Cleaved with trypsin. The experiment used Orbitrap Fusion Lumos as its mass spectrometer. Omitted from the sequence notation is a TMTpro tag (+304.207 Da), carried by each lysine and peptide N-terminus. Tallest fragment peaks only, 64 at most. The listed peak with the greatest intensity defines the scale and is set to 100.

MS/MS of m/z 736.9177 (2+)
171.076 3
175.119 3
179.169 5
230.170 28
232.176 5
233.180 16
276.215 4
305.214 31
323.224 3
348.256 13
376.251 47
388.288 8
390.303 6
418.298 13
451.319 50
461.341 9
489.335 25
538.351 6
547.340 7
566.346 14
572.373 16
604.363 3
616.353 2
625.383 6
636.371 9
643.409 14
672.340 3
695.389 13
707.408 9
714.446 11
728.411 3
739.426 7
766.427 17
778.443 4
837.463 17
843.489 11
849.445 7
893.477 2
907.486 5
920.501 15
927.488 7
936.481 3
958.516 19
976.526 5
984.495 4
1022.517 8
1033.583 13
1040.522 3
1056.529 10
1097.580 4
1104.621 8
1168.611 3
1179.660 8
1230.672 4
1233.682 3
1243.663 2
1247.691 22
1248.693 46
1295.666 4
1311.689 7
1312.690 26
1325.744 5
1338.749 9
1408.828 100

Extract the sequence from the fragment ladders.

At charge 2+, a precursor m/z of 736.9177 gives a neutral mass of 1471.821 Da.

y series (read from the C-terminus; start 19.018, water plus a proton):
y1 451.319: +432.301 = K(+304.21)
y2 566.346: +115.027 = D
y3 695.389: +129.043 = E
y4 766.427: +71.038 = A
y5 837.463: +71.036 = A
y6 984.495: +147.032 = M(+15.99)
y7 1097.580: +113.085 = L/I
Remaining mass between the last y ion and MH+: 375.25 = A with the terminal +304.21

Take a proton (1.007) as the start and read the b series from the N-terminus:
b1 376.251: +375.244 = A with the terminal +304.21
b2 489.335: +113.084 = L/I
b3 636.371: +147.036 = M(+15.99)
b4 707.408: +71.037 = A
b5 778.443: +71.035 = A
b6 907.486: +129.043 = E
b7 1022.517: +115.031 = D
Mass difference, last b ion to MH+ minus H2O: 432.30 = K(+304.21)

The peptide matched here is ALM[Oxidation]AAEDK; its mass is calculated as 1471.820 Da. The steps do not tell L from I, so the letters chosen there are not shown by the ladders.

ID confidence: 99%
Fragment matches:
m/z 305.214: intact tag
m/z 348.256: a_1
m/z 376.251: b_1
m/z 451.319: y_1
m/z 461.341: a_2
m/z 489.335: b_2
m/z 566.346: y_2
m/z 572.373: b_3-64
m/z 636.371: b_3
m/z 643.409: b_4-64
m/z 695.389: y_3
m/z 707.408: b_4
m/z 714.446: b_5-64
m/z 766.427: y_4
m/z 778.443: b_5
m/z 837.463: y_5
m/z 843.489: b_6-64
m/z 907.486: b_6
m/z 920.501: y_6-64
m/z 958.516: b_7-64
m/z 984.495: y_6
m/z 1022.517: b_7
m/z 1033.583: y_7-64
m/z 1097.580: y_7